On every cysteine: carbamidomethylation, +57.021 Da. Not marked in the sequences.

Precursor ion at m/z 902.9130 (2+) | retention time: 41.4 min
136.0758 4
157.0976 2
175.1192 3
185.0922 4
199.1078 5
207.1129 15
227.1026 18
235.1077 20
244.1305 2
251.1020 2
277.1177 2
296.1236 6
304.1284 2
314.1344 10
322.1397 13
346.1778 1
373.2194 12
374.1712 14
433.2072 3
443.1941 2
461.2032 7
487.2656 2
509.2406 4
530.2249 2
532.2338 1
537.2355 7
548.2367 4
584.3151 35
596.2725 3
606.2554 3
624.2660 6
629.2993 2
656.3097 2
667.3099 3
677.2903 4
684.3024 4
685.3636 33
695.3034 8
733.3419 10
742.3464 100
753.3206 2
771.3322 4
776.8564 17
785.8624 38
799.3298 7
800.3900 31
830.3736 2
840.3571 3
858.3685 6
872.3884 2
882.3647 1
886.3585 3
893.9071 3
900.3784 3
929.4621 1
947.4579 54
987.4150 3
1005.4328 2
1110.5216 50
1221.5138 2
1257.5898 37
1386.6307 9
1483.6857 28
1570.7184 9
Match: AYSPEFYFDTPNPTR, probability 99%
Modified residues: none
Theoretical neutral mass: 1803.8104 Da
Mass error: +0.6 ppm
Intensity explained: 93%
Precursor neutral mass: 1803.811 Da
Order not fixed by the main ion series: A1-Y2, P13-T14
Explained peaks: immonium Y at 136.0758; int SP-CO at 157.0976; y1 at 175.1192; int SP at 185.0922; int TP at 199.1078; a2 at 207.1129; int PE at 227.1026; b2 at 235.1077; int YS at 251.1020; int EF at 277.1177; int SPE-H2O at 296.1236; b3-H2O at 304.1284; int SPE at 314.1344; b3 at 322.1397; y3 at 373.2194; int PEF at 374.1712; int SPEF at 461.2032; y4 at 487.2656; b5-H2O at 530.2249; int PEFY at 537.2355; b5 at 548.2367; y5 at 584.3151; y10(2+) at 629.2993; a6 at 667.3099; b6-H2O at 677.2903; int PEFYF at 684.3024; y6 at 685.3636; b6 at 695.3034; y12-H2O(2+) at 733.3419; y12(2+) at 742.3464; y13-H2O(2+) at 776.8564; y13(2+) at 785.8624; int PEFYFD at 799.3298; y7 at 800.3900; a7 at 830.3736; b7-H2O at 840.3571; b7 at 858.3685; precursor-H2O(2+) at 893.9071; y8 at 947.4579; b8 at 1005.4328; y9 at 1110.5216; b10 at 1221.5138; y10 at 1257.5898; y11 at 1386.6307; y12 at 1483.6857; y13 at 1570.7184

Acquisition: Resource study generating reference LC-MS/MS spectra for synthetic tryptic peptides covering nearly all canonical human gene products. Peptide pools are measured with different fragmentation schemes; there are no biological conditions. Experimental condition: run type: standard. The experiment used HCD for fragmentation. These are synthetic peptides, not a digest.